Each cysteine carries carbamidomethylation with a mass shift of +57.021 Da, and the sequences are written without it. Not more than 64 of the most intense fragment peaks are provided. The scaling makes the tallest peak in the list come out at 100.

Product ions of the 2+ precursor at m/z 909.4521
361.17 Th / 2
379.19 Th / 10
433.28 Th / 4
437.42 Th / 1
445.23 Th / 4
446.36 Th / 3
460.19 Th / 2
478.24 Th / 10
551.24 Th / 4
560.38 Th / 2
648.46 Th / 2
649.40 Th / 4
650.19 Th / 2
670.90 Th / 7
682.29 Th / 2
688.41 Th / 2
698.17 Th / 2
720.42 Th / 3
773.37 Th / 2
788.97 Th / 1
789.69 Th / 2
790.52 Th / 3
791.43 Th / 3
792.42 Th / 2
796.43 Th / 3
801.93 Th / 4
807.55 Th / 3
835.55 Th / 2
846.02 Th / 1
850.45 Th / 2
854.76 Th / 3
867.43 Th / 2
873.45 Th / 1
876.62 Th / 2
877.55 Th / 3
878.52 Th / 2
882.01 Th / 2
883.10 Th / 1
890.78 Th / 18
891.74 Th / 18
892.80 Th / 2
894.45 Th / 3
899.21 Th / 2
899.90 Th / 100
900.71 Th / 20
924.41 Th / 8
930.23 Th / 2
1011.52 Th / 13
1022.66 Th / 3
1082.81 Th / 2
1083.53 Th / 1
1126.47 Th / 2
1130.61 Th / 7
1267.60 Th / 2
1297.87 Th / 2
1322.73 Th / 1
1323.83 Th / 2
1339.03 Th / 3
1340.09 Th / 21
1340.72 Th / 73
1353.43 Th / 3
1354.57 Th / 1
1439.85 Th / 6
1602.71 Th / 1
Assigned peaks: y12 = 1340.72; b4 = 478.24; b3 = 379.19; y12(2+) = 670.90; y13 = 1439.85; y14(2+) = 801.93; y13(2+) = 720.42; y7 = 873.45
Peptide call: NTYVPILSGANMNFDR(+6)
How sure: very high
Chemical formula: C73[13C]6H122N22O25S
Calculated mass: 1816.8873 Da
Bond coverage: 4 of 15
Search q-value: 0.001
From protein: Threonine dehydratase, mitochondrial (ILV1, P00927)
Location: 362-377
Neutral mass: 1816.890 Da
Residues whose order the peaks leave open: N1-T2, P5-G9, A10-R16

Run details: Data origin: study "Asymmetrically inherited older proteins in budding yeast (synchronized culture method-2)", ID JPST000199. The origin of the sample is Saccharomyces cerevisiae. Sample conditions: run type: fraction series; material: daughter cells; time: one synchronized cell cycle from virgin G1 cells; fraction: 9. Protein digestion was performed with trypsin. MS used: LTQ Orbitrap. Fragment m/z values are accurate only to about 0.5.